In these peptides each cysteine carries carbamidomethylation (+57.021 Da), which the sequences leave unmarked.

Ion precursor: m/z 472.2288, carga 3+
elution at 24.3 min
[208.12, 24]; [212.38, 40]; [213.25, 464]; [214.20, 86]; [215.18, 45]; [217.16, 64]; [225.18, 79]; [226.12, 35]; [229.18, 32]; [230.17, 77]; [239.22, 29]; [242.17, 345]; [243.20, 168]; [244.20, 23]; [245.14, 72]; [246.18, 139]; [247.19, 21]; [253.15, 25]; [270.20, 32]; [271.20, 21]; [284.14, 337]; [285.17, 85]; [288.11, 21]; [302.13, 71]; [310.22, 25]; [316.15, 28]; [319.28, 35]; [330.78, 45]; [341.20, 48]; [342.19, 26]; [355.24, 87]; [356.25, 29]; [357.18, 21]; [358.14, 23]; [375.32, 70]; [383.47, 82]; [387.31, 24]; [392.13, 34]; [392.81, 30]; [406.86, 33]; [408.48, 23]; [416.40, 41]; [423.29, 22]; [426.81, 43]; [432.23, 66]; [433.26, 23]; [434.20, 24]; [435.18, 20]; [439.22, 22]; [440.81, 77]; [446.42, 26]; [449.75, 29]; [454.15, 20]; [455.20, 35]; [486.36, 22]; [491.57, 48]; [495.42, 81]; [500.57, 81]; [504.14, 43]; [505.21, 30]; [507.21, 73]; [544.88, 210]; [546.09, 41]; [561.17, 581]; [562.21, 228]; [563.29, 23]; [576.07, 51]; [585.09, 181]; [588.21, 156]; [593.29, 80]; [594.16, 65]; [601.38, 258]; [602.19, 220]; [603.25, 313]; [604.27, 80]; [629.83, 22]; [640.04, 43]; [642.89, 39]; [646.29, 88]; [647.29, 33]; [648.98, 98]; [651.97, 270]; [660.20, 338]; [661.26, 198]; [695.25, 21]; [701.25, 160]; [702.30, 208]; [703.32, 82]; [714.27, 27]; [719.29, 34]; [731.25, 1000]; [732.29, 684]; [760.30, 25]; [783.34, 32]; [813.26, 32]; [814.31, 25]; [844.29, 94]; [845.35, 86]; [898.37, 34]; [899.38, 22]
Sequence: TQWTDHTLQER - 90%
Formula: C60H91N19O21 | Theoretical neutral mass: 1413.6637 Da | Error: +0.6 ppm | Matched intensity: 5% | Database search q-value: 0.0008 | Protein match: Uncharacterized protein YrdA (yrdA, O07079) | Residues: 97-107 | Organism: Bacillus subtilis | Order taken from the database: T1-Q2, T7-L8, Q9-R11
Fragment annotation:
- 230.17: b2
- 432.23: y3
- 433.26: y3 13C
- 500.57: y8^2+
- 646.29: y5
- 647.29: y5 13C
- 783.34: y6
- 898.37: y7
- 899.38: y7 13C

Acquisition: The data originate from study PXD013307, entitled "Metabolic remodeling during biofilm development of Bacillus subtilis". Sample organism: Bacillus subtilis subsp. subtilis NCIB 3610 = ATCC 6051 = DSM 10. Recorded for this sample: strain: NCIB 3610; material: pellicle biofilm cells; time: 28 h. Proteins were subjected to digestion with trypsin. Fragmentation | HCD. The fragment scans are low resolution (about ±0.5 m/z).